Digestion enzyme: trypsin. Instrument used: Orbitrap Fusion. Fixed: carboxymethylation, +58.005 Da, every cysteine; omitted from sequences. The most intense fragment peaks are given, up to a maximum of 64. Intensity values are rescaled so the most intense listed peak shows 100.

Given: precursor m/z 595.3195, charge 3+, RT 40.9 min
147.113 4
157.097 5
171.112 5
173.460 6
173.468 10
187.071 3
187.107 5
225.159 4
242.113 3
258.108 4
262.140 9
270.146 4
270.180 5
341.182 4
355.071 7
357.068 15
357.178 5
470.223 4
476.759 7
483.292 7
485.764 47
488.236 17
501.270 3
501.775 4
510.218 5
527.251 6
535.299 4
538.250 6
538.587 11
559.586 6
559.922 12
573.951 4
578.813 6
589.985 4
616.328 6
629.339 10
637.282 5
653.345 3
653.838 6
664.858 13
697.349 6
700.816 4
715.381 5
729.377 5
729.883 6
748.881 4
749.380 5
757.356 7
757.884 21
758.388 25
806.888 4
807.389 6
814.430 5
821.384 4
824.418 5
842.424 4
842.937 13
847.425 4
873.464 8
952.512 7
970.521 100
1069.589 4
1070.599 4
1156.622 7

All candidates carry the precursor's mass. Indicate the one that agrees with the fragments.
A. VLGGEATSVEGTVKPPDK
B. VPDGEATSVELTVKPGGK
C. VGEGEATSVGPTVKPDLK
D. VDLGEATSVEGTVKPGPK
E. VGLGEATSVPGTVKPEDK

E
The b and y ion matches total 15 for A, 2 for B, 4 for C, 2 for D and 19 for E.

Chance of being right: 99%
Assigned peaks: y1 (147.113), b2 (157.097), int. GL (171.112), int. GE (187.071), int. SV (187.107), int. GEA (258.108), y2 (262.140), b3 (270.180), int. SVPG (341.182), int. GLGE (357.178), y4-H2O (470.223), y9-H2O 2+ (476.759), int. PGTVK (483.292), y9 2+ (485.764), y4 (488.236), y10 2+ (535.299), y11 2+ (578.813), y5 (616.328), y12 2+ (629.339), y13 2+ (664.858), b8-H2O (697.349), y14 2+ (729.377), y14 2+ iso1 (729.883), y15-H2O 2+ (748.881), y15-NH3 2+ (749.380), y15 2+ (757.884), y15 2+ iso1 (758.388), b9 (814.430), y17 2+ (842.937), y8 (873.464), y9-H2O (952.512), y9 (970.521), y10 (1069.589), y10 iso1 (1070.599), y11 (1156.622)